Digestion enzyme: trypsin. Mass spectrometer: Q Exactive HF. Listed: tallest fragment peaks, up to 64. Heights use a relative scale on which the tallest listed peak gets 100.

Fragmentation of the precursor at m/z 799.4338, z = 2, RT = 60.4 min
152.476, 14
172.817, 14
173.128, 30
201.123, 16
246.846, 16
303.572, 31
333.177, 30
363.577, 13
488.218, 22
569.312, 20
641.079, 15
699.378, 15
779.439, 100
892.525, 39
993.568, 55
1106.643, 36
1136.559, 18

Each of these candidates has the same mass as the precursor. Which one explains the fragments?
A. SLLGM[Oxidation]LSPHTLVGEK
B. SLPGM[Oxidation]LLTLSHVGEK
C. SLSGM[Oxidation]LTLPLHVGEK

C = SLSGM[Oxidation]LTLPLHVGEK.

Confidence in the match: 99%
Explained peaks:
m/z 173.13: a2
m/z 201.12: b2
m/z 333.18: y3
m/z 569.31: y5
m/z 699.38: y13²⁺
m/z 779.44: y7
m/z 892.53: y8
m/z 993.57: y9
m/z 1106.64: y10